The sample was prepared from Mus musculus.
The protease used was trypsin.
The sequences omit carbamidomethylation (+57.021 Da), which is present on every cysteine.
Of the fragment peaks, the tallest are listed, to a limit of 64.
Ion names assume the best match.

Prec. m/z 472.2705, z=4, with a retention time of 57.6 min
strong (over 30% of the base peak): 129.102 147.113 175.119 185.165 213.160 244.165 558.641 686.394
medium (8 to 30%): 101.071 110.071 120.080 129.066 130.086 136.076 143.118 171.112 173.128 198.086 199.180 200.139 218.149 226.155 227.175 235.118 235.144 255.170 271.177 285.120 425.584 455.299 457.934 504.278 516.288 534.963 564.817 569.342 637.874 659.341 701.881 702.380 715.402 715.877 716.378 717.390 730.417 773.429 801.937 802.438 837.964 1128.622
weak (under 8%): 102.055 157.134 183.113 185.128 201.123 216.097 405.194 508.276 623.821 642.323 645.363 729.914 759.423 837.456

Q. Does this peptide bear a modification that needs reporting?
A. No, none to report.

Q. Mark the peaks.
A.
  147.113 y1
  244.165 y2
  569.342 y11++
  637.874 y12++
  425.584 y12+++
  686.394 y13++
  457.934 y13+++
  729.914 y14++
  773.429 y15++
  801.937 y16++
  534.963 y16+++
  837.456 y17++
  558.641 y17+++
  213.160 b2
  129.102 y1-H2O
  130.086 y1-NH3
  226.155 y2-H2O
  1128.622 b11-H2O
  564.817 b11-H2O++
  185.165 a2
  129.066 int. AG
  143.118 int. VA-CO
  171.112 int. VA
  198.086 int. AGS-H2O
  216.097 int. AGS
  235.118 int. PH
  101.071 Q immonium
  110.071 H immonium
  730.417 y14++ M+1
  802.438 y16++ M+1
  837.964 y17++ M+1

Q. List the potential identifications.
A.
1) IVAGSSPHLQRPASAGLPK - 99%

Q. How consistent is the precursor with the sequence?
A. Using the theoretical m/z of 472.2706, one obtains an error of -0.3 ppm.

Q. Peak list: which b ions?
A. b2.